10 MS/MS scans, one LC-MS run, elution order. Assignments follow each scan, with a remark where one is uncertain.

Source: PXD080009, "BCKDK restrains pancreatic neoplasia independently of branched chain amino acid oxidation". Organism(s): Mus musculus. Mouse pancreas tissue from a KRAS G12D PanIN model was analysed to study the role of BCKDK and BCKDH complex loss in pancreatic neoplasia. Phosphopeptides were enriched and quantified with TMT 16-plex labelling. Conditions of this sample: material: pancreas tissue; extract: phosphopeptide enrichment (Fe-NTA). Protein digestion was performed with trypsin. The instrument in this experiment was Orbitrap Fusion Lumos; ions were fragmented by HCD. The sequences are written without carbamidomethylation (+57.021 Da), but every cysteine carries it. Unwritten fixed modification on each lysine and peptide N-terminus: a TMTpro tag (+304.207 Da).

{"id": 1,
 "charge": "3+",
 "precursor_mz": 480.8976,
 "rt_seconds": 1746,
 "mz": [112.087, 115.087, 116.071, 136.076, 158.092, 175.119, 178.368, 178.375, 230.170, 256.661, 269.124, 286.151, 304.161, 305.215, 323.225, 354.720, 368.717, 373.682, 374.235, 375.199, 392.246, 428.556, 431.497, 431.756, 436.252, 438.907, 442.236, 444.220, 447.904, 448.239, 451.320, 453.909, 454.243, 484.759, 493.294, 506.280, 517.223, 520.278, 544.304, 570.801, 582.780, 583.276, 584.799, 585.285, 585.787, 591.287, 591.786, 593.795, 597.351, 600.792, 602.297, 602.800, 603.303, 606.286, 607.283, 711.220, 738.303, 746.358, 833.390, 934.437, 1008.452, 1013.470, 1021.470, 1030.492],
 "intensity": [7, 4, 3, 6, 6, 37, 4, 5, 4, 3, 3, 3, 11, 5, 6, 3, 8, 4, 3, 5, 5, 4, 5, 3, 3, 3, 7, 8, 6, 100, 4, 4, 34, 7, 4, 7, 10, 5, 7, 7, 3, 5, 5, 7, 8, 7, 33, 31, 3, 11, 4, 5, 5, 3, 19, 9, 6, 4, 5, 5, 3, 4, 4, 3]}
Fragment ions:
448.239	p-H3PO4(3+)
175.119	y1
607.283	y5-H3PO4
304.161	y2
444.220	y4-H3PO4
368.717	b4(2+)
484.759	b6-H3PO4(2+)
112.087	Imm-R-NH3
136.076	Imm-Y
158.092	y1-NH3
375.199	y3
584.799	b8-H3PO4(2+)
520.278	b7-H3PO4(2+)
305.215	cleaved tag
392.246	b1
493.294	b2
286.151	y2-H2O
Ranked matches:
1) STSRYS[Phospho]AER (99%)
Chemical formula: C50[13C]7H95N16[15N]2O23P
Precursor error: -1.5 ppm
Explained intensity: 43%
Backbone bonds with an ion: 6 of 8
Species: Mus musculus
Order taken from the database: S3-R4, Y5-S6

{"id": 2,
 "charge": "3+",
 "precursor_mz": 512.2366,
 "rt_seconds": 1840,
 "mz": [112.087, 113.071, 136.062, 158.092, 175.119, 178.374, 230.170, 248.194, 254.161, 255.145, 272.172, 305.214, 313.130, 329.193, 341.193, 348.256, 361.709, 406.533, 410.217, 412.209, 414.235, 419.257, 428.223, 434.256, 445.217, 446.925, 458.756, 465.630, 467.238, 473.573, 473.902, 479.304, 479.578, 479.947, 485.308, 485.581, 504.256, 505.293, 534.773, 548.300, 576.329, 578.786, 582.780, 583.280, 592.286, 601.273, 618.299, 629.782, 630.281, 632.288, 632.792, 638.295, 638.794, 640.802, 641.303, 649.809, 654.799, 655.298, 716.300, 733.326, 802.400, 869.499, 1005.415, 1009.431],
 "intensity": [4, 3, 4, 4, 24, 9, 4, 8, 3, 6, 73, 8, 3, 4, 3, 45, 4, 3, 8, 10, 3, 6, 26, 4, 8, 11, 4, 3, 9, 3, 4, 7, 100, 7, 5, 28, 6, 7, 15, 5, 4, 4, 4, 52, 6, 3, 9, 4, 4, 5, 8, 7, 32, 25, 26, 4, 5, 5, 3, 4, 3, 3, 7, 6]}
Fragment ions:
479.578	p-H3PO4(3+)
272.172	y2
583.280	b7-H3PO4(2+)
175.119	y1
467.238	b5(2+)
618.299	y5-H3PO4
305.214	cleaved tag
410.217	b4(2+)
445.217	y7-H3PO4(2+)
255.145	y2-NH3
504.256	y4-H3PO4
419.257	b1
548.300	b2
158.092	y1-NH3
733.326	y6-H3PO4
112.087	Imm-R-NH3
341.193	y3-H3PO4
802.400	b4-NH3
254.161	y2-H2O
Ranked matches:
1) NERDNYS[Phospho]PR (99%)
Chemical formula: C54[13C]7H97N18[15N]2O24P
Precursor error: -1.2 ppm
Explained intensity: 46%
Backbone bonds with an ion: 6 of 8
Species: Mus musculus
Order taken from the database: R3-D4, Y6-S7

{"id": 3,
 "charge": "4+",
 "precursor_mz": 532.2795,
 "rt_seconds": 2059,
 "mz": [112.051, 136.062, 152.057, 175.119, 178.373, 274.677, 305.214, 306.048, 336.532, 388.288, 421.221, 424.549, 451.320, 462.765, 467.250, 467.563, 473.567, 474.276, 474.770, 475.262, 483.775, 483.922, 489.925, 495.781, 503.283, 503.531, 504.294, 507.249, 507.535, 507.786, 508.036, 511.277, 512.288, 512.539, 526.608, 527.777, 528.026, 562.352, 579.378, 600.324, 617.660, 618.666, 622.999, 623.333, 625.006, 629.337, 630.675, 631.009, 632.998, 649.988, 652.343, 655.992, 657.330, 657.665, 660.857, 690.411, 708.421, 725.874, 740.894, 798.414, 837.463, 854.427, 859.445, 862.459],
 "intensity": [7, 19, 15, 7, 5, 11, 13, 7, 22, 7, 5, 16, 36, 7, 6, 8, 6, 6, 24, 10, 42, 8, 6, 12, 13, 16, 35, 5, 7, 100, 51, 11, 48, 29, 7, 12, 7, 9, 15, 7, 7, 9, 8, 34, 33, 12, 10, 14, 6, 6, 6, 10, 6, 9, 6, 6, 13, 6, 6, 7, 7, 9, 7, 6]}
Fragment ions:
507.786	p-H3PO4(4+)
508.036	p-H3PO4(4+) M+1
451.320	y1
504.294	b6-H3PO4(2+)
579.378	y2
305.214	cleaved tag
708.421	y3
527.777	p-H2O(4+)
511.277	y6(2+)
274.677	b2(2+)
562.352	y2-NH3
837.463	y4
528.026	p-NH3(4+)
690.411	y3-H2O
473.567	b9(3+)
660.857	b9-H3PO4(2+)
740.894	y10-H3PO4(2+)
Ranked matches:
1) SRPHRS[Phospho]PSEEQK (90%)
2) S[Phospho]RPHRSPSEEQK (10%)
Chemical formula: C74[13C]14H147N24[15N]4O30P
Precursor error: -1.8 ppm
Explained intensity: 37%
Backbone bonds with an ion: 6 of 11
Species: Mus musculus
Order taken from the database: S1-R2, P3-S6, P7-S8

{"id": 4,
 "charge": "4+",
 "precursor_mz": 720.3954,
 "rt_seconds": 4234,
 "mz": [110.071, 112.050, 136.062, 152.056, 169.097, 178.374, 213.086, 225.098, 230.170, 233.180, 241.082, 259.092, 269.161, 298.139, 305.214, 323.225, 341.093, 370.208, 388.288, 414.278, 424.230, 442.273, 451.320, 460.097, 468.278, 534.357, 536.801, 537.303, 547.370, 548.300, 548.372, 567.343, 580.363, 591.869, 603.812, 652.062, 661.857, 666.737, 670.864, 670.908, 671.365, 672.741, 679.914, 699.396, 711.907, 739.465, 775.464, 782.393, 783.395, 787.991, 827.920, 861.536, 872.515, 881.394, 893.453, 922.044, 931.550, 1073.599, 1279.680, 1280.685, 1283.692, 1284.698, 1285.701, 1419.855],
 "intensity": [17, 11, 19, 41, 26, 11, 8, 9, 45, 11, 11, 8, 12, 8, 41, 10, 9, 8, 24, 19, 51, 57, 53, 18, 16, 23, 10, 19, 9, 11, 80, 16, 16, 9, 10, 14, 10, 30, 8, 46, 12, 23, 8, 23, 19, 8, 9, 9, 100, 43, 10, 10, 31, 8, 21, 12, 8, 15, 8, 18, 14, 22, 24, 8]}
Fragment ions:
783.395	b4
442.273	b1
451.320	y1
787.991	y9(2+)
305.214	cleaved tag
699.396	y13(3+)
414.278	a1
110.071	Imm-H
603.812	b8-H3PO4(2+)
861.536	y5
298.139	int. PAE
739.465	y8(2+)
931.550	y6-NH3
Ranked matches:
1) HPEDPRTS[Phospho]PPKSPAELK (85%)
2) something unlisted (15%)
Chemical formula: C106[13C]21H208N27[15N]6O39P
Precursor error: -1.6 ppm
Explained intensity: 30%
Backbone bonds with an ion: 6 of 16
Species: Mus musculus
Order taken from the database: P2-D4, P5-S8, P10-S12, P13-L16

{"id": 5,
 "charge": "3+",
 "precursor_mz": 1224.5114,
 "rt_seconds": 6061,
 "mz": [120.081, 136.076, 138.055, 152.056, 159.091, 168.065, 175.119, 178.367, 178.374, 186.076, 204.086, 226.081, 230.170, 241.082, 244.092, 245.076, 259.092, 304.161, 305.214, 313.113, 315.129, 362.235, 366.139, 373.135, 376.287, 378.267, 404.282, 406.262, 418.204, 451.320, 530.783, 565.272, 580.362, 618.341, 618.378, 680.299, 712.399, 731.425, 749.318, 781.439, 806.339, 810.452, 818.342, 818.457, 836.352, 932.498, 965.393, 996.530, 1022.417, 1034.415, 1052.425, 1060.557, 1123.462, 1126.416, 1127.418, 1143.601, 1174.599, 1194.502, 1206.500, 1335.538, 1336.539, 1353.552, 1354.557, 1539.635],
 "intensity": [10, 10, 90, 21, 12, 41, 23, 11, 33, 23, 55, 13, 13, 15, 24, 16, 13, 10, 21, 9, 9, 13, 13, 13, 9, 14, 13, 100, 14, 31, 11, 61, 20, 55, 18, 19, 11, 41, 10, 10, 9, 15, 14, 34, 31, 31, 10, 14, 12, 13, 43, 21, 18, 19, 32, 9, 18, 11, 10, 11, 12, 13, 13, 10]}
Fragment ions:
406.262	b1
565.272	y4
618.341	b3
1052.425	y9-H3PO4
731.425	b4
818.457	b5
836.352	y7-H3PO4
932.498	b6
244.092	int. DQ
175.119	y1
1060.557	b7
305.214	cleaved tag
680.299	y5
1123.462	y10-H3PO4
1174.599	b8
241.082	int. EE-H2O
418.204	y3
378.267	a1
1354.557	y12-H3PO4 M+1
373.135	int. NEE
1353.552	y12-H3PO4
259.092	int. EE
159.091	Imm-W
120.081	Imm-F
304.161	y2
1539.635	y13-H3PO4
965.393	y8-H3PO4
749.318	y6-H3PO4
315.129	int. DQA
Ranked matches:
1) TPDLSNQNSSDQANEEWETASESS[Phospho]DFNER (90%)
2) TPDLSNQNSSDQANEEWETASES[Phospho]SDFNER (5%)
Chemical formula: C140[13C]7H221N40[15N]2O66P
Precursor error: -0.5 ppm
Explained intensity: 52%
Backbone bonds with an ion: 12 of 28
Species: Mus musculus
Order taken from the database: P2-D3, S9-S24

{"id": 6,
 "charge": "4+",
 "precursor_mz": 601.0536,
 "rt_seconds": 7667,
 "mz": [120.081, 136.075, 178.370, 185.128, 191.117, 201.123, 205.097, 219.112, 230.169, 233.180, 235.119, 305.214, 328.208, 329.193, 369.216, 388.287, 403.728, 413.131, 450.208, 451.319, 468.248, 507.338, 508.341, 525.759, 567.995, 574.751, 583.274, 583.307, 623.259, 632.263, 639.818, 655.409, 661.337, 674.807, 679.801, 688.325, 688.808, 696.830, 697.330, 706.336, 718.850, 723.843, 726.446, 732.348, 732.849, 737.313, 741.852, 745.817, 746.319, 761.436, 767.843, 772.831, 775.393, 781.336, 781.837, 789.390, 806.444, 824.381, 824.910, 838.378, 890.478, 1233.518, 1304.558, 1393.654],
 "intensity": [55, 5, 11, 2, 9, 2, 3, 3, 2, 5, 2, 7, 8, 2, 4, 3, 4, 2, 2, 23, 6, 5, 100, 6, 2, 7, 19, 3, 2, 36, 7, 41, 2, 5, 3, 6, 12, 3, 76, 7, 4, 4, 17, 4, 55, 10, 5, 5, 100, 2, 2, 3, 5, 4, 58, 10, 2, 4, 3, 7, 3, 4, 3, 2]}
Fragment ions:
746.319	b9(2+)
508.341	y2
697.330	b9-H3PO4(2+)
781.837	b10(2+)
120.081	Imm-F
732.849	b10-H3PO4(2+)
655.409	y3
632.263	b7(2+)
451.319	y1
583.274	b7-H3PO4(2+)
726.446	y4
688.808	b8(2+)
737.313	b9-H2O(2+)
789.390	b11-H3PO4(2+)
191.117	int. AF-CO
328.208	y3(2+)
639.818	b8-H3PO4(2+)
305.214	cleaved tag
574.751	b6(2+)
838.378	b11(2+)
525.759	b6-H3PO4(2+)
468.248	b5-H3PO4(2+)
403.728	b4-H3PO4(2+)
369.216	b3(2+)
824.381	y12-NH3(2+)
772.831	b10-H2O(2+)
219.112	int. AF
205.097	int. FG
679.801	b8-H2O(2+)
824.910	b12-H3PO4(2+)
623.259	b7-H2O(2+)
185.128	int. AL
1393.654	b9-H3PO4
806.444	b4-H3PO4
Ranked matches:
1) RFES[Phospho]EDDIDALAFGK (99%)
Chemical formula: C91[13C]14H164N21[15N]4O36P
Precursor error: -0.3 ppm
Explained intensity: 86%
Backbone bonds with an ion: 10 of 14
Species: Mus musculus
Order taken from the database: R1-E3, S4-D6

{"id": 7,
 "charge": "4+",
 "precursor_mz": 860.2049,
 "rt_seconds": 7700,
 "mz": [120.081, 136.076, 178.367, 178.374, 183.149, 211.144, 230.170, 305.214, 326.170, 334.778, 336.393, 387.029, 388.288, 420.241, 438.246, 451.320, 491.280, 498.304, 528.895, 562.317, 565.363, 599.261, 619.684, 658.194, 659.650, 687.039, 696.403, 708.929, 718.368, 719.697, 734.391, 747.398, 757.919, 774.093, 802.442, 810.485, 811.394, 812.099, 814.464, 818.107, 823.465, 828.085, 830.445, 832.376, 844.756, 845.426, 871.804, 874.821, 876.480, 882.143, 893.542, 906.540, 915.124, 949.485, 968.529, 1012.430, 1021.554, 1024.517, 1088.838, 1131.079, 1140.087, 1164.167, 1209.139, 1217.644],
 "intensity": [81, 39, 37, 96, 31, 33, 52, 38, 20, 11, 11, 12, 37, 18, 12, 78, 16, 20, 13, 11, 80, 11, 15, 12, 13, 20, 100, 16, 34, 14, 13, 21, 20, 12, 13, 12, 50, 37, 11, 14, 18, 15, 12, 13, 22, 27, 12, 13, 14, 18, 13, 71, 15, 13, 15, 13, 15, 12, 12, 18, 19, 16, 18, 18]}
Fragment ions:
696.403	y3
120.081	Imm-F
565.363	y2
451.320	y1
906.540	y5
305.214	cleaved tag
718.368	b5-H3PO4
844.756	b17(3+)
326.170	int. PLD
1217.644	b17-H3PO4(2+)
420.241	b1
491.280	b2
1021.554	y6
719.697	b14(3+)
874.821	y17(3+)
562.317	b3
Ranked matches:
1) DAASS[Phospho]PQKRPLDSDFIDPLMNK (55%)
2) DAAS[Phospho]SPQKRPLDSDFIDPLMNK (30%)
Species: Mus musculus

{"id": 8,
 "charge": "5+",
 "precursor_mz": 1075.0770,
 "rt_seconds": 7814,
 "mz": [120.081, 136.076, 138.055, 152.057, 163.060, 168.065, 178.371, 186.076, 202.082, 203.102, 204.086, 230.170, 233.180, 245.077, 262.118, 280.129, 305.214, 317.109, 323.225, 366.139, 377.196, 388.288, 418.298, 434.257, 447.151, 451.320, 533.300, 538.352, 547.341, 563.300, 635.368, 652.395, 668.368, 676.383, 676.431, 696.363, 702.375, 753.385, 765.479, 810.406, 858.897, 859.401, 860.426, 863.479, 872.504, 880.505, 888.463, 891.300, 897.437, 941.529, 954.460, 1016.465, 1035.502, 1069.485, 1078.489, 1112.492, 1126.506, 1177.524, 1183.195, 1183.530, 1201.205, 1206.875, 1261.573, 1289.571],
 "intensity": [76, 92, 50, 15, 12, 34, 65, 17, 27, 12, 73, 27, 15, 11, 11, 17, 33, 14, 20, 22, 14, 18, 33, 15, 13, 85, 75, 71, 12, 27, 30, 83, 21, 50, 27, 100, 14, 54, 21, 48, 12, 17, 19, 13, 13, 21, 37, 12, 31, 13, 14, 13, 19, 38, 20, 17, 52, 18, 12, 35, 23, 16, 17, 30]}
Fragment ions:
136.076	Imm-Y
451.320	y1
652.395	y3
120.081	Imm-F
538.352	y2
676.383	b3
305.214	cleaved tag
418.298	b1
635.368	y3-NH3
765.479	y4
880.505	y5
1078.489	y17-H2O(2+)
860.426	b17(3+)
859.401	b12(2+) M+1
872.504	b5
1016.465	b15(2+)
863.479	y5-NH3
941.529	b6-H2O
858.897	b12(2+)
547.341	b2
Ranked matches:
1) IEEPVSMEMDNHLSDKDES[Phospho]CYDNAEAAFSDDEEDLNSK (30%)
2) IEEPVSMEMDNHLSDKDESCYDNAEAAFS[Phospho]DDEEDLNSK (25%)
3) IEEPVS[Phospho]MEMDNHLSDKDESCYDNAEAAFSDDEEDLNSK (15%)
4) IEEPVSMEMDNHLS[Phospho]DKDESCYDNAEAAFSDDEEDLNSK (10%)
5) something unlisted (20%)
Species: Mus musculus

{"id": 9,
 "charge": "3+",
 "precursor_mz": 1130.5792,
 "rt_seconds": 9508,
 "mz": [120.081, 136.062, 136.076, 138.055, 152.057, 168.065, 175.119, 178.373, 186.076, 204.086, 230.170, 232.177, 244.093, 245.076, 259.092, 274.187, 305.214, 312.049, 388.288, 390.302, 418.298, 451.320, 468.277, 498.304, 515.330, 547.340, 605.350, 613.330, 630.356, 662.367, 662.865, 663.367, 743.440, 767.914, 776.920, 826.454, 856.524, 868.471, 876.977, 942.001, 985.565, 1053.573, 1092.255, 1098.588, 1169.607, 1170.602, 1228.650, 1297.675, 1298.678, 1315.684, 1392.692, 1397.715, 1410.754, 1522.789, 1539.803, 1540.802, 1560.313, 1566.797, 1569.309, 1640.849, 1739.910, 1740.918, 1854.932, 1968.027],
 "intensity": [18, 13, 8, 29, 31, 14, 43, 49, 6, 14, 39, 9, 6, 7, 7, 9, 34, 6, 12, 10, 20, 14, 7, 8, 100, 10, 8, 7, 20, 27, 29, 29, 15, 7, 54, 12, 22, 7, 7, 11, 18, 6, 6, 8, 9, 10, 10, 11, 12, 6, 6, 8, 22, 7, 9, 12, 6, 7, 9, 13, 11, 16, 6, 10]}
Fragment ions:
515.330	y4
776.920	b8(2+)
175.119	y1
305.214	cleaved tag
663.367	int. DKD
662.865	b6(2+)
662.367	b3
856.524	y7
1410.754	y12-H3PO4
630.356	y5
418.298	b1
985.565	y8
1740.918	y15-H3PO4 M+1
743.440	y6
1640.849	y14-H3PO4
1298.678	y11-H3PO4 M+1
1540.802	y13-H3PO4 M+1
826.454	b9(2+)
1297.675	y11-H3PO4
1739.910	y15-H3PO4
1228.650	y10
1968.027	y17-H3PO4
547.340	b2
390.302	a1
274.187	y2
1539.803	y13-H3PO4
605.350	b5(2+)
498.304	y4-NH3
245.076	int. ED
868.471	b10-NH3(2+)
259.092	int. EE
767.914	b8-H2O(2+)
613.330	y5-NH3
876.977	b10(2+)
1315.684	y20-H3PO4(2+)
1854.932	y16-H3PO4
244.093	int. NE
Ranked matches:
1) LEDKDDLDVTELS[Phospho]NEELLDQLVR (99%)
Chemical formula: C130[13C]14H240N31[15N]4O55P
Precursor error: +0.3 ppm
Explained intensity: 64%
Backbone bonds with an ion: 16 of 22
Species: Mus musculus
Order taken from the database: K4-D5, L7-D8, E11-S13, N14-E15, Q20-L21

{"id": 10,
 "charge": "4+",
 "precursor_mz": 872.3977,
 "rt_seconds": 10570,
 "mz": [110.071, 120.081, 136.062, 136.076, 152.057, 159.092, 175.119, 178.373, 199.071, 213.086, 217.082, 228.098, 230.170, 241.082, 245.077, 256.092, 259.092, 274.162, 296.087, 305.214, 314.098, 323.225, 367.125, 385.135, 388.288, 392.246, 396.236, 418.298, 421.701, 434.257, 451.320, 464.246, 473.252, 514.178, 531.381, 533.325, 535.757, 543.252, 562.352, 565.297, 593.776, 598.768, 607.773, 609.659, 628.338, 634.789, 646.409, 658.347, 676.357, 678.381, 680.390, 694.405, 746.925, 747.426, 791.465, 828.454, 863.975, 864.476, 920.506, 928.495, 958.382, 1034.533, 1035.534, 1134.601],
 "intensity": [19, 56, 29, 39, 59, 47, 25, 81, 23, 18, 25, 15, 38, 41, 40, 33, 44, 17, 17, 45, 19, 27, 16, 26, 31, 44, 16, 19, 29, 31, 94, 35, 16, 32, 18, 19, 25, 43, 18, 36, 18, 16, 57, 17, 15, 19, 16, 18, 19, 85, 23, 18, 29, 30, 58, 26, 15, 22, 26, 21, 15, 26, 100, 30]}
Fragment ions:
159.092	Imm-W
305.214	cleaved tag
392.246	b1
136.076	Imm-Y
747.426	y9(2+) M+1
746.925	y9(2+)
828.454	y10(2+)
175.119	y1
864.476	y11(2+) M+1
928.495	y12(2+)
676.357	b4-H3PO4
863.975	y11(2+)
958.382	b6-H3PO4
Ranked matches:
1) SSS[Phospho]QDS[Phospho]LDESMEAYWTELENIKR (45%)
2) SS[Phospho]SQDS[Phospho]LDESMEAYWTELENIKR (30%)
3) something unlisted (25%)